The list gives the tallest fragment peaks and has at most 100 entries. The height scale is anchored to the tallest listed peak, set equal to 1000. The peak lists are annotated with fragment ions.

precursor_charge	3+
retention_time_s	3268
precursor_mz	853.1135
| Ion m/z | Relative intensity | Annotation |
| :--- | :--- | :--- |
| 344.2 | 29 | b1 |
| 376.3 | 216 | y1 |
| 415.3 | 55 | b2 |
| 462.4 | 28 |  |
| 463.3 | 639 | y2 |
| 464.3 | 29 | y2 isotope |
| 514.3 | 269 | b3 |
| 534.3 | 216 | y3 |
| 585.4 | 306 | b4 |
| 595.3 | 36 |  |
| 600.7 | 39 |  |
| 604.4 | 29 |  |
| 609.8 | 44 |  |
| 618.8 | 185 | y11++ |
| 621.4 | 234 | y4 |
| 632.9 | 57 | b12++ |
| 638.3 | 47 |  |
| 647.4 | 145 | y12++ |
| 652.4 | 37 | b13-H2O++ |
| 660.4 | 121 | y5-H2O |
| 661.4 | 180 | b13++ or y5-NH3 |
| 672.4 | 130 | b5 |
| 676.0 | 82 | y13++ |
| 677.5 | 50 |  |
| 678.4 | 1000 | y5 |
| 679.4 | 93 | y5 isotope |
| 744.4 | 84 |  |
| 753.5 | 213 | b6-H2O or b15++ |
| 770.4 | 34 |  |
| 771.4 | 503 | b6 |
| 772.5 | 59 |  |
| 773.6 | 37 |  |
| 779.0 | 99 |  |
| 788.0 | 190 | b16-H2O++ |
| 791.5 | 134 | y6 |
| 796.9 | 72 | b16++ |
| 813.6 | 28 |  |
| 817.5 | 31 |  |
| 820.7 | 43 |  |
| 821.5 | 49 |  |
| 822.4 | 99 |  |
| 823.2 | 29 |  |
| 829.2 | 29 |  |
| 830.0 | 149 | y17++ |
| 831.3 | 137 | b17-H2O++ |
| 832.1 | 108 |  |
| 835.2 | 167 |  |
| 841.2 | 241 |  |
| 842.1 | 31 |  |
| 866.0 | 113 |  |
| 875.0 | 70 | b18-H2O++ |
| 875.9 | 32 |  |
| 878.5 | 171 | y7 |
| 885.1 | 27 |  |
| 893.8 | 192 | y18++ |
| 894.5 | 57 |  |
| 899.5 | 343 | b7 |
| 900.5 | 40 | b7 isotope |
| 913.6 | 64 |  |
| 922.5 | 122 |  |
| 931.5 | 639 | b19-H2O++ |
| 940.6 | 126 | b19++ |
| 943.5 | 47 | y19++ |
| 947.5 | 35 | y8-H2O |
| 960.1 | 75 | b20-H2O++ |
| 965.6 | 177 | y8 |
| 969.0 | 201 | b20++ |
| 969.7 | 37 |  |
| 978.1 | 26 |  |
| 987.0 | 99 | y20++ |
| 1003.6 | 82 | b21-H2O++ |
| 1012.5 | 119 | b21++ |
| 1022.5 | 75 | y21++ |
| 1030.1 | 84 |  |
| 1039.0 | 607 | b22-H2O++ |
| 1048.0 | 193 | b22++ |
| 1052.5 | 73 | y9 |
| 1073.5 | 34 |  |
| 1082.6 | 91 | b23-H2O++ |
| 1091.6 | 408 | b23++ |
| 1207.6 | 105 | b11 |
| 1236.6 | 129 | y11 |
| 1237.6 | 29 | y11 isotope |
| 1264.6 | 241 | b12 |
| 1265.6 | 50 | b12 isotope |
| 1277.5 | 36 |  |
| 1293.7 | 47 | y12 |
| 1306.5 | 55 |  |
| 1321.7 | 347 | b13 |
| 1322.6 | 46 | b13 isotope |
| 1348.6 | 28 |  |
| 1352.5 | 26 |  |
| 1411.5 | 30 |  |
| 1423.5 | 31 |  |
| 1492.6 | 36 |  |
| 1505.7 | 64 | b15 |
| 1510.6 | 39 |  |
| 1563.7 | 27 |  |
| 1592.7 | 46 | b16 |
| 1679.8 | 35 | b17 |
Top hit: [TMT6plex]-NAVASVQN[Ammonia-loss]GPGGGPSSSSIGSASK[TMT6plex]
Chance of being right: 0.40

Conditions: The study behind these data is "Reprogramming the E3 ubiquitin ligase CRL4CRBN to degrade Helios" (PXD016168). This one is from Homo sapiens. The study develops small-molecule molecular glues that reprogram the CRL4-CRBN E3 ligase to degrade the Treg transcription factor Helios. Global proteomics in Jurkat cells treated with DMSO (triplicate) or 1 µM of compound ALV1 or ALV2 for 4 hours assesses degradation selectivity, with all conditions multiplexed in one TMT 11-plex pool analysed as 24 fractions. Conditions of this sample: run type: fraction series; strain: Jurkat; material: cells; health: T-cell acute lymphoblastic leukemia cell line; time: 4 hours; tmt channels: vehicle (DMSO) x3, ALV1 1 µM, ALV2 1 µM; fraction: 5. Enzyme: trypsin. The peptide ions were fragmented by CID; the mass spectrometer was Orbitrap Fusion Lumos. Low-resolution MS/MS; allow 0.5 m/z on fragment masses.